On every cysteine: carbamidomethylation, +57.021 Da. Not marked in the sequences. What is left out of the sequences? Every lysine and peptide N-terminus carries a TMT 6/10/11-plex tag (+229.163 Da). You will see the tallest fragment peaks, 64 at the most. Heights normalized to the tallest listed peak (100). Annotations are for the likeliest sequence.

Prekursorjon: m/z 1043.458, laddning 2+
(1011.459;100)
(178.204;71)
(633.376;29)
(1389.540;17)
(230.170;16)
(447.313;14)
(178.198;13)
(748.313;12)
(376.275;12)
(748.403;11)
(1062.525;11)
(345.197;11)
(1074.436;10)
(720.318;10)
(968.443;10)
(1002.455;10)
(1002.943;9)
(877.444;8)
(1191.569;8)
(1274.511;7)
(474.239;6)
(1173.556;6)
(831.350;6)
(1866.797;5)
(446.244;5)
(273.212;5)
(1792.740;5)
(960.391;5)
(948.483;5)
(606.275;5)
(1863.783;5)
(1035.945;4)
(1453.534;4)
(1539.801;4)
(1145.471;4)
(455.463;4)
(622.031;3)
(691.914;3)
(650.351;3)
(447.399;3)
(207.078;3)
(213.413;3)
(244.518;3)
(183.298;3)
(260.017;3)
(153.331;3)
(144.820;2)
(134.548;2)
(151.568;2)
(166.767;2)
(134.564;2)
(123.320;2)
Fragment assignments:
| m/z | ion |
|---|---|
| 376.275 | y1 |
| 447.313 | y2 |
| 633.376 | y4 |
| 748.403 | y5 |
| 877.444 | y6 |
| 948.483 | y7 |
| 1062.525 | y8 |
| 1191.569 | y9 |
| 345.197 | b1 |
| 474.239 | b2 |
| 748.313 | b4 |
| 1453.534 | b10 |
| 1173.556 | y9-18 |
| 831.350 | b5-64 |
| 960.391 | b6-64 |
| 1074.436 | b7-64 |
| 1145.471 | b8-64 |
| 1274.511 | b9-64 |
| 1389.540 | b10-64 |
| 446.244 | a2 |
| 606.275 | a3 |
| 720.318 | a4 |
| 1011.459 | p-64(2+) |
| 230.170 | cleaved tag |
What it could be: {"DECNM(ox)ENAEN(deam)GEAK": "99%"}
Modifications: oxidation on M5 and deamidation on N10 | Formula: C76[13C]8H134N20[15N]2O35S2 | Share of listed intensity explained: 63% | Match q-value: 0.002 | From protein: High mobility group nucleosome-binding domain-containing protein 5 (Hmgn5, Q9JL35) | Location: 70-83 | Neutral mass: 2084.901 Da | Order not fixed by the main ion series: C3-N4, G11-E12

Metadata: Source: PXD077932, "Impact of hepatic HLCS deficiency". The sample was sourced from Mus musculus. Experimental condition: run type: fraction series; material: liver; genotype: Hlcs floxed; time: 24 h fasted; tmt mix: eGFP-injected control and iCre-injected Hlcs liver knockout; fraction: 22. Proteins were proteolysed with trypsin. Tandem mass spectra were obtained on Orbitrap Fusion Lumos by means of HCD fragmentation.